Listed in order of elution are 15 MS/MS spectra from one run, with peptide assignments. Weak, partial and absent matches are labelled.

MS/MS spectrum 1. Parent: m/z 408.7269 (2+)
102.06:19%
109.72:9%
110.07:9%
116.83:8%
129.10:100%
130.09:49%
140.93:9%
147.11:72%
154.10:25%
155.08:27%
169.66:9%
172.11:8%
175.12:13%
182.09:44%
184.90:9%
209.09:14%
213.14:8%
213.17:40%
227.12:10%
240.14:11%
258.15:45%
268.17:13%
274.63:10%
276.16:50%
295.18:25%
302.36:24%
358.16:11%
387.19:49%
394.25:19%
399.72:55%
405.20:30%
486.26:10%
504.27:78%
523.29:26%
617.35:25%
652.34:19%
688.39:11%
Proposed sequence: no reliable match
Neutral mass: 815.439 Da

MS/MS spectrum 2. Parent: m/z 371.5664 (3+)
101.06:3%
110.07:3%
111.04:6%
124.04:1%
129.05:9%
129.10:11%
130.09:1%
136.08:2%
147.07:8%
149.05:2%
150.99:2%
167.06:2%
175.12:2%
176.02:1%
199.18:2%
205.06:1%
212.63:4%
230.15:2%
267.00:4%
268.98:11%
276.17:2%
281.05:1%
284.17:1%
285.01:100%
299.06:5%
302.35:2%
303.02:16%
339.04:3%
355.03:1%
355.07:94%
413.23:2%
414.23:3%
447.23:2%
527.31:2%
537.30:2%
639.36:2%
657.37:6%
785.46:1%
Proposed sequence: IITKPLYHK
Assignment confidence: 85%
Could also be: none close
Precursor mass error: +1.8 ppm
Bonds covered: 4 of 8
Neutral mass: 1111.677 Da
Fragment ions: imm(H) 110.07, y1-H2O 129.10, y1-NH3 130.09, imm(Y) 136.08, a2 199.18, y2 284.17, y3 447.23, y5 657.37, y6 785.46

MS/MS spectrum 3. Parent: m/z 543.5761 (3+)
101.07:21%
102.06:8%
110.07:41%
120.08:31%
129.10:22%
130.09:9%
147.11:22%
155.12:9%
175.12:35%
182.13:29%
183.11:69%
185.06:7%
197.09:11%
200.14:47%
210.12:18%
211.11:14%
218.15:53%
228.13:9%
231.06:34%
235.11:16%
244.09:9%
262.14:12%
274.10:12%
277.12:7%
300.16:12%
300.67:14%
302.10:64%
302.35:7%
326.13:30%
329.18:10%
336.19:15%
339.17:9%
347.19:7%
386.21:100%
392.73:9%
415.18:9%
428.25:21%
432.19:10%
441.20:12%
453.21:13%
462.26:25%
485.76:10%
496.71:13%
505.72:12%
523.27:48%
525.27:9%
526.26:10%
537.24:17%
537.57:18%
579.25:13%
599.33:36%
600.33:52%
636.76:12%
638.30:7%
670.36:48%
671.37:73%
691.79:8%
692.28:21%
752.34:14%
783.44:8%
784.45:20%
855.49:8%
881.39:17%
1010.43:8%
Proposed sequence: unassigned
Neutral mass: 1627.706 Da

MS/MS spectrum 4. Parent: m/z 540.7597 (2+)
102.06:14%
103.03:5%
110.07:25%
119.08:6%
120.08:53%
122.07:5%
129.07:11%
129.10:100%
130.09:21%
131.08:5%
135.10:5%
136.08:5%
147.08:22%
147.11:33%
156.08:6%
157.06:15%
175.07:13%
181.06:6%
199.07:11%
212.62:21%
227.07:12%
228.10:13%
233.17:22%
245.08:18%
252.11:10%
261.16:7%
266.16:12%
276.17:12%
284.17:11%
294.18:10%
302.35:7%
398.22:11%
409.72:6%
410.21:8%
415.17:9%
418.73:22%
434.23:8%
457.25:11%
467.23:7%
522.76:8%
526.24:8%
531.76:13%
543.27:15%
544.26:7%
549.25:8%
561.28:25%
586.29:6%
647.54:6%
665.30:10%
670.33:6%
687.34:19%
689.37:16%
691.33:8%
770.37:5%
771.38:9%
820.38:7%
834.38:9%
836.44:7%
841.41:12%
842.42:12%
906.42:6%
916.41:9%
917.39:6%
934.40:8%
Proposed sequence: not identified
Neutral mass: 1079.505 Da

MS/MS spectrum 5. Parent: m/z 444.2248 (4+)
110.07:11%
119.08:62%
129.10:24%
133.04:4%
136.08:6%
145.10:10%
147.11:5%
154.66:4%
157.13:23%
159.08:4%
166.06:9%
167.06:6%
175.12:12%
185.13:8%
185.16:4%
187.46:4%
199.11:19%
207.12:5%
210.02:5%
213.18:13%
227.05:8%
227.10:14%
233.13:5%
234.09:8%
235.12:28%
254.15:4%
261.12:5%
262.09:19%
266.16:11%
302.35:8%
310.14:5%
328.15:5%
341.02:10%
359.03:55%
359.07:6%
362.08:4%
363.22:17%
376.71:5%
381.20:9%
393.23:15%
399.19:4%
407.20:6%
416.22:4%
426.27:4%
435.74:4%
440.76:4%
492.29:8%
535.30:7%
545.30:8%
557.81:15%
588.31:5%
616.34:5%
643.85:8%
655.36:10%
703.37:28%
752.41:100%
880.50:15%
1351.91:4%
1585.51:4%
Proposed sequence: TC(cam)PETAPHKPYVAFR
Assignment confidence: 99%
Could also be: none close
Precursor mass error: +1.8 ppm
Bonds covered: 9 of 14
Neutral mass: 1772.870 Da
Fragment ions: imm(H) 110.07, imm(C(cam)) 133.04, imm(Y) 136.08, y1 175.12, a2 234.09, b2 262.09, int PET-H2O 310.14, int PET 328.15, int PHK 363.22, y6^2 376.71, y3 393.23, int PETA 399.19, int TAPH 407.20, y7^2 440.76, y4 492.29, y9^2 557.81, y11^2 643.85, y5 655.36, y6 752.41, y7 880.50

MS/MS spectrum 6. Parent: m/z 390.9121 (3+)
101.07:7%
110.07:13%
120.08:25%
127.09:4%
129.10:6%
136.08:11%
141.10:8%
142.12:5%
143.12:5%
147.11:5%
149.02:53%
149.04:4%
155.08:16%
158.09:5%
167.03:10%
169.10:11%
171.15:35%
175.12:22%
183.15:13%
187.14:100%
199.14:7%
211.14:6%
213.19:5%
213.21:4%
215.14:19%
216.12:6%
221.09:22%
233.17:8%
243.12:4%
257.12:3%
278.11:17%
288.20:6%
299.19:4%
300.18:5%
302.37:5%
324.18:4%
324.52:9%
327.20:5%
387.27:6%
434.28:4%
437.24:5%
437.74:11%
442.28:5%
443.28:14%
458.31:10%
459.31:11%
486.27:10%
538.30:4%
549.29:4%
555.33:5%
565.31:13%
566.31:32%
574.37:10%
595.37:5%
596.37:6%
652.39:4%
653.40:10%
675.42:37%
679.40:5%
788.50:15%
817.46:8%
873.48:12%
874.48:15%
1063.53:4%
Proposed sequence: TIAPITGTIKR
Assignment confidence: 90%
Could also be: none close
Precursor mass error: +1.1 ppm
Bonds covered: 6 of 10
Neutral mass: 1169.714 Da
Fragment ions: y1-NH3 158.09, y1 175.12, a2 187.14, b2 215.14, y8-H2O^2 434.28, y8^2 443.28, y5 574.37, y6 675.42, y7 788.50

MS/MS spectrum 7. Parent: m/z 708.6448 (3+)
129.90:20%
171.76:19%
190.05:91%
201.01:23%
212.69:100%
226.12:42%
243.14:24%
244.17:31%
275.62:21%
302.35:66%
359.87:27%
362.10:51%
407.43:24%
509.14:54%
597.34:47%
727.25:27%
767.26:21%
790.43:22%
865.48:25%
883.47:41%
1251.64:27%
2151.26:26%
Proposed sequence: none found
Neutral mass: 2122.913 Da

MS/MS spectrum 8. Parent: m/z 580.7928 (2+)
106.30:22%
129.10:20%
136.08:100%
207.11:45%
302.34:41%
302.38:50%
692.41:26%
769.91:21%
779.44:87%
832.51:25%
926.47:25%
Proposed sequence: YAM(ox)SIGYLAR
Assignment confidence: 90%
Could also be: none close
Precursor mass error: +1.3 ppm
Bonds covered: 3 of 9
Neutral mass: 1159.571 Da
Fragment ions: imm(Y) 136.08, a2 207.11, y6 692.41, y7 779.44, y8 926.47

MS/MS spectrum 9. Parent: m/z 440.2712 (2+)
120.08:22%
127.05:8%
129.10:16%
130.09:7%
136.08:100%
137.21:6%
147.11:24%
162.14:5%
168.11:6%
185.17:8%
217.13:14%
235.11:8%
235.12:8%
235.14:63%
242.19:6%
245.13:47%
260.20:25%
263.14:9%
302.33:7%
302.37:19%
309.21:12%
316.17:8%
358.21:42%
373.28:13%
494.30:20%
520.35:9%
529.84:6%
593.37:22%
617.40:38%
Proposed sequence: VYPFILK
Assignment confidence: 90%
Could also be: none close
Precursor mass error: +1.4 ppm
Bonds covered: 5 of 6
Neutral mass: 878.528 Da
Fragment ions: imm(F) 120.08, y1-H2O 129.10, y1-NH3 130.09, imm(Y) 136.08, y1 147.11, a2 235.14, y2-H2O 242.19, b2-H2O 245.13, y2 260.20, b2 263.14, y5^2 309.21, int PFI 358.21, y3 373.28, y4 520.35, y5 617.40

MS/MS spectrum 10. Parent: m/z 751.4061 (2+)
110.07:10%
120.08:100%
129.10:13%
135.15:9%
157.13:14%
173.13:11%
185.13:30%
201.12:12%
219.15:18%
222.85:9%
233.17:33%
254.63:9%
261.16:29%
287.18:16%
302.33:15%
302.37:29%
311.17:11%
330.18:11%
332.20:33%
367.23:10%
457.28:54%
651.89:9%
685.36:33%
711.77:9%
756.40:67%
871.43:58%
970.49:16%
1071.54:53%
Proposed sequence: no confident match
Neutral mass: 1500.798 Da

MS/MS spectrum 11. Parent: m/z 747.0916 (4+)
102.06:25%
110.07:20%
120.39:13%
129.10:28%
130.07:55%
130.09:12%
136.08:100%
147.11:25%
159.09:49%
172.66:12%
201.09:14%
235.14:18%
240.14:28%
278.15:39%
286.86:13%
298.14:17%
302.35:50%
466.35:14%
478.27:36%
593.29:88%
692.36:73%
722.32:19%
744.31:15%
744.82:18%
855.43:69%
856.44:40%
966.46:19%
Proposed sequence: EKETNC(cam)DIMTHQLWSGAEYVDSLMK
Assignment confidence: 90%
Could also be: none close
Precursor mass error: +0.6 ppm
Bonds covered: 7 of 24
Neutral mass: 2984.337 Da
Fragment ions: a1 102.06, imm(H) 110.07, y1-H2O 129.10, y1-NH3 130.09, imm(Y) 136.08, y1 147.11, imm(W) 159.09, int AE 201.09, b2-H2O 240.14, y2 278.15, y4 478.27, y5 593.29, y6 692.36, b12^2 744.31, b12^2+i 744.82, y7 855.43, y8-H2O 966.46

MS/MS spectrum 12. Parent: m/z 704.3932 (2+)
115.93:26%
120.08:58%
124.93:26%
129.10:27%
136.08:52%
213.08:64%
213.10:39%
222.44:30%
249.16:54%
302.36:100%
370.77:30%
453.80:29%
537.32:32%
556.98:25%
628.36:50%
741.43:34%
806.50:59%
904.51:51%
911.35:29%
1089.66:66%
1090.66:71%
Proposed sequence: LYNIYLPWAVR
Assignment confidence: 80%
Could also be: none close
Neutral mass: 1406.772 Da
Fragment ions: imm(Y) 136.08, a2 249.16, y5 628.36, y6 741.43, y7 904.51

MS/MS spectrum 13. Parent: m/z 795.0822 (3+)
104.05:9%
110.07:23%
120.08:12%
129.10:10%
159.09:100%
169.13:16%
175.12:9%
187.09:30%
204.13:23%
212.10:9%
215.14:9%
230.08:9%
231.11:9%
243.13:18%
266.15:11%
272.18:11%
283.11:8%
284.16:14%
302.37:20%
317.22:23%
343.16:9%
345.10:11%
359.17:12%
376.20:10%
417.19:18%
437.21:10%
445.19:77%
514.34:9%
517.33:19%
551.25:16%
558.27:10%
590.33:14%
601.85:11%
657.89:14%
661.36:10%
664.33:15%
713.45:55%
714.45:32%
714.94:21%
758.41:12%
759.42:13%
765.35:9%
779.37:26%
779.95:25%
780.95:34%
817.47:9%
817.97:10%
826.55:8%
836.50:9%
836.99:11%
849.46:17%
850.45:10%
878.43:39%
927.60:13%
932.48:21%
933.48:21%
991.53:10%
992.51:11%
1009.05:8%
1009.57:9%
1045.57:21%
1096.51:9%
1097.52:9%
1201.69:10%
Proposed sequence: none found
Neutral mass: 2382.225 Da

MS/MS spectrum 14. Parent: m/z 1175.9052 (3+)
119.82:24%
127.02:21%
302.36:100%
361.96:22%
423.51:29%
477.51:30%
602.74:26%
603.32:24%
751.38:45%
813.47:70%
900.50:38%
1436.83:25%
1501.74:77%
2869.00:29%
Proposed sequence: SEEFLSDMFGILQSQNVVPMNTSASPISGGNLR
Assignment confidence: 60%
Could also be: none close
Neutral mass: 3524.694 Da
Fragment ions: y6 603.32, y15^2 751.38, y8 813.47, y9 900.50, y15 1501.74

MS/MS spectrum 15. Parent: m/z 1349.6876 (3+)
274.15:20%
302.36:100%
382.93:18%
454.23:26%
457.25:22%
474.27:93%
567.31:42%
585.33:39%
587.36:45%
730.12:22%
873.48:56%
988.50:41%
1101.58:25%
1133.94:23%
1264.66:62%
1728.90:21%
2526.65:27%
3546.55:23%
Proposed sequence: LSVDGIPQQDLDVGDEIYVINEVGTIYIDGTQLPTTR
Assignment confidence: 60%
Could also be: none close
Neutral mass: 4046.041 Da
Fragment ions: b5-H2O 454.23, y4-NH3 457.25, y4 474.27, b6-H2O 567.31, b6 585.33, y5 587.36, y8 873.48, y9 988.50, y10 1101.58, y11 1264.66

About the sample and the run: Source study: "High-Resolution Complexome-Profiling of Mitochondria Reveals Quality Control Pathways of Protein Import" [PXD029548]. The biological material was derived from Saccharomyces cerevisiae. Complexome profiling of yeast mitochondria: digitonin-solubilised mitochondrial protein assemblies were separated by blue native gel electrophoresis, the gel lane was cryo-sliced into 0.3 mm slices and each slice was analysed by quantitative LC-MS to build abundance-mass profiles for the mitochondrial proteome. The profiles were used to find assemblies and quality-control factors at the protein import gate. Mitochondria (1 mg) isolated by differential centrifugation, solubilised in 1% digitonin, separated by blue native gradient PAGE, cryo-sliced (300 µm); slices digested and analysed by LC-MS/MS on an Orbitrap Exploris 480. Conditions of this sample: material: isolated mitochondria; extract: digitonin-solubilised protein complexes, blue native gel slice; fraction: gel slice 113. Digestion protease: trypsin. The experiment used Orbitrap Exploris 480 as its mass spectrometer.